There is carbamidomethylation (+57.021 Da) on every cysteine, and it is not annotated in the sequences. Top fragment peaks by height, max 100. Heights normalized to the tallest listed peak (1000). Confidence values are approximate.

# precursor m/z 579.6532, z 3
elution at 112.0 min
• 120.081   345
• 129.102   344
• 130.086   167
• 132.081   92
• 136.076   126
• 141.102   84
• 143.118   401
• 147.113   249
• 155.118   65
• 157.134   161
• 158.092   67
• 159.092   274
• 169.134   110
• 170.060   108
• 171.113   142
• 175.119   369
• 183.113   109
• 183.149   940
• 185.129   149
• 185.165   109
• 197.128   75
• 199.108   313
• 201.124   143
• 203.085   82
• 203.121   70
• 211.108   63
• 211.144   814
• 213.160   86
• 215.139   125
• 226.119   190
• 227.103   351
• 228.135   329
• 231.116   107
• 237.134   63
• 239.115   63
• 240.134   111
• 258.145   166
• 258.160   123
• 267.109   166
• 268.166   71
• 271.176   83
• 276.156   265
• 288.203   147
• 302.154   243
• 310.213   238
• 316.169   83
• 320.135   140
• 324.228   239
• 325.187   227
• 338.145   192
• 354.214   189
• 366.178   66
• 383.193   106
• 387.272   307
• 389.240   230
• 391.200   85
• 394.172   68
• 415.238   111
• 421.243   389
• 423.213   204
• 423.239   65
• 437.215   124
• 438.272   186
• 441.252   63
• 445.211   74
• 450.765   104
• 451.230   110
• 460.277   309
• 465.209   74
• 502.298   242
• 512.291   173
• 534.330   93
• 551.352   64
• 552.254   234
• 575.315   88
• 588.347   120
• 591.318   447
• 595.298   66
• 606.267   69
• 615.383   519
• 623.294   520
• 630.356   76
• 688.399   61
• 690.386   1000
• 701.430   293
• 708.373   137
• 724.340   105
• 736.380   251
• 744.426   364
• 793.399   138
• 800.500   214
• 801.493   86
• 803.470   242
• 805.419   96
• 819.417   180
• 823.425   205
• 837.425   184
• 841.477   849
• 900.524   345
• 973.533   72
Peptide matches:
1. WVHEAITPIVMALEK [99%]
Share of listed intensity explained: 37%
Bonds covered: 12 of 14
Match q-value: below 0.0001
Peak labels: y1-H2O 129.10; y1-NH3 130.09; y1 147.11; Imm-W 159.09; y2-H2O 258.15; a2 258.16; y2 276.16; int(VMA) 302.15; int(PIV) 310.21; int(MAL) 316.17; int(HEA-H2O) 320.14; int(HEA) 338.15; int(VHE) 366.18; y3 389.24; int(IVMA) 415.24; b3 423.21; int(VHEA) 437.22; int(PIVM) 441.25; int(MALE) 445.21; y8^2+ 450.77; int(HEAI) 451.23; y4 460.28; int(PIVMA) 512.29; b4 552.25; y5 591.32; a5 595.30; b5 623.29; y6 690.39; b6 736.38; y7 803.47; b7-H2O 819.42; b7 837.43; y8 900.52

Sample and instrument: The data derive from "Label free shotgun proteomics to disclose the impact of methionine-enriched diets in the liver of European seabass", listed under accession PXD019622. The sample analysed here came from Dicentrarchus labrax. Digestion: trypsin. The experiment used Q Exactive as its mass spectrometer.